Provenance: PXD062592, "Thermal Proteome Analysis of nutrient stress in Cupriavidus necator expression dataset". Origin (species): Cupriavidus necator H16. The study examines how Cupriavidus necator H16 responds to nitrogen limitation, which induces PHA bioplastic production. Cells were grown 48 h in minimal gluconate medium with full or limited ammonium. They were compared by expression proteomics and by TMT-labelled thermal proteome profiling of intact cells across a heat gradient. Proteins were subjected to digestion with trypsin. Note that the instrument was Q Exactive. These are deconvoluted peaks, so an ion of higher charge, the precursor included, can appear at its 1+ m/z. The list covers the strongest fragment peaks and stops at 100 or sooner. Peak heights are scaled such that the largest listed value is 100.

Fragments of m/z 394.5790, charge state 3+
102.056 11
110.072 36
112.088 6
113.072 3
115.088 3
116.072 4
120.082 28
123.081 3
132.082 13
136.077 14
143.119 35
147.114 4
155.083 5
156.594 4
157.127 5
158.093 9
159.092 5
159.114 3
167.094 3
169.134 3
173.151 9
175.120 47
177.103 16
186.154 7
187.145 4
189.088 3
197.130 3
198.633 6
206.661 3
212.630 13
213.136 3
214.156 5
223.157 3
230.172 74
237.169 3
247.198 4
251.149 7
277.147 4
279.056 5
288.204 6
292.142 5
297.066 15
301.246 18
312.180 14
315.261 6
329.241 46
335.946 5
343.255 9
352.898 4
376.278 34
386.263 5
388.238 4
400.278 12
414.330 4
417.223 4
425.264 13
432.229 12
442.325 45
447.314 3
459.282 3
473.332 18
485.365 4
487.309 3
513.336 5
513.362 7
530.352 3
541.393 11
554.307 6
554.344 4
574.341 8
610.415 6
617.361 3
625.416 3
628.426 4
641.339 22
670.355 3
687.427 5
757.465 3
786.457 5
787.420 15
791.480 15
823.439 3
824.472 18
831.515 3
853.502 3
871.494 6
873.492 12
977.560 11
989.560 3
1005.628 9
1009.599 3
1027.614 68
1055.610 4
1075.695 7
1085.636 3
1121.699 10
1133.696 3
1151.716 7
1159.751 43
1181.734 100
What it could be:
1. (+229.16)-VIVSQ(+0.98)LHR	very high, 99%
Calculated mass: 1180.7131 Da | Error: +1.8 ppm | Matched intensity: 41% | Bonds covered: 7 of 7 | Source protein: DNA-directed RNA polymerase subunit beta (rpoB, Q0K606) | Protein positions: 147-154 | Species: Cupriavidus necator | Neutral mass: 1180.715 Da | Residues whose order the peaks leave open: none
Peak identities:
mz,ion
110.07,immonium H
112.09,immonium R-NH3
156.59,y2 2+
158.09,y1-NH3
175.12,y1
213.14,y3 2+
230.17,cleaved tag
301.25,a1
312.18,y2
329.24,b1
414.33,a2
425.26,y3
442.33,b2
541.39,b3
554.31,y4
610.42,b4-H2O
628.43,b4
641.34,y5
757.47,b5
1181.73,precursor